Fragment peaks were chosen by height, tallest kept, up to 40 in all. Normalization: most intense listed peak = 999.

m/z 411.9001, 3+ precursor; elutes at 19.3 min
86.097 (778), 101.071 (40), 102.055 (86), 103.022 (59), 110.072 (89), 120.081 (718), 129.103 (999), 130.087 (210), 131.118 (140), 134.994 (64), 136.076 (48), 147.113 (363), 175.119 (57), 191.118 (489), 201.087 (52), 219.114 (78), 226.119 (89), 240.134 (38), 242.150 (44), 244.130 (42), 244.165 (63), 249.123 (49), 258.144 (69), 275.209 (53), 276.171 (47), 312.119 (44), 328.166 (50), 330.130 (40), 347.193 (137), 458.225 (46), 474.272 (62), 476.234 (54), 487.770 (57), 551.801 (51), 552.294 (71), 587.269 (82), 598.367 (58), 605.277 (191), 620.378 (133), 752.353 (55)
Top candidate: LQEDKPTFKK
Reliability: 90%
Other possibilities: none
PTMs: none
Elemental formula: C56H92N14O17
Mass error: +1.6 ppm
Share of listed intensity explained: 65%
Backbone bonds with an ion: 4 of 9
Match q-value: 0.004
Species: Homo sapiens
Residues the ladder does not order: L1-Q2, E3-K5, P6-F8
Identified fragments: 147.113 y1 | 275.209 y2 | 620.378 y5 | 242.150 b2 | 129.103 y1-H2O | 130.087 y1-NH3 | 487.770 y8-H2O(2+) | 551.801 y9-H2O(2+) | 552.294 y9-NH3(2+) | 244.130 internal DK | 249.123 internal TF | 276.171 internal FK | 474.272 internal KPTF | 86.097 imm. L/I | 101.071 imm. Q | 102.055 imm. E | 120.081 imm. F

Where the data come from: The sample originates from Homo sapiens. Sample conditions: material: prostate tissue; clinical group: benign prostatic hyperplasia. Digestion was done with trypsin. Acquisition details: instrument Q Exactive, fragmentation HCD.